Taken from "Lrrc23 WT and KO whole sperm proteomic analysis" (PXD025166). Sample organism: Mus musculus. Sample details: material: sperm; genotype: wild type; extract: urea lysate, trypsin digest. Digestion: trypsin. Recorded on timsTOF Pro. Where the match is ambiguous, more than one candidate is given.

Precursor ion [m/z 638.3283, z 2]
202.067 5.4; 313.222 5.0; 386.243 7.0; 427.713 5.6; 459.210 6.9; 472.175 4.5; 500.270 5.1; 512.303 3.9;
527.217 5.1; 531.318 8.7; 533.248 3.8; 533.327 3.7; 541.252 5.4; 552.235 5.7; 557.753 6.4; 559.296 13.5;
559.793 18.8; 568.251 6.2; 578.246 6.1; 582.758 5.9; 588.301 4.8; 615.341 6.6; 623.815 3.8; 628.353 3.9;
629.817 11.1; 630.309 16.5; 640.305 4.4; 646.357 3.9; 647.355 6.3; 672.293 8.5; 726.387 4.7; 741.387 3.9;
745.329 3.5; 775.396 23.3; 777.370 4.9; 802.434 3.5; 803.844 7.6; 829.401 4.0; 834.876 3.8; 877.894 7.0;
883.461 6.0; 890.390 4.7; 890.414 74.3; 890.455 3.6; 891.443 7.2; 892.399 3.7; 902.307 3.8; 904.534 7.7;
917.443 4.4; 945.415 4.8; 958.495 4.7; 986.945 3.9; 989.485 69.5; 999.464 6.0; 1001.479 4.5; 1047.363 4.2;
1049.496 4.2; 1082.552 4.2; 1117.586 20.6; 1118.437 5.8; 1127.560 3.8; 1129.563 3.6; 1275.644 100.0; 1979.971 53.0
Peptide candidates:
  (cam)-TKVDEDLAATR (65%)
Precursor neutral mass: 1274.642 Da
Annotated peaks:
b_3 386.24
y_5 531.32
y_10(2+) 559.30
y_10(2+) M+1 559.79
y_6-H2O 628.35
precursor-NH3(2+) 629.82
b_5 630.31
y_6 646.36
b_6 745.33
y_7 775.40
y_8 890.41
y_9 989.49
y_10 1117.59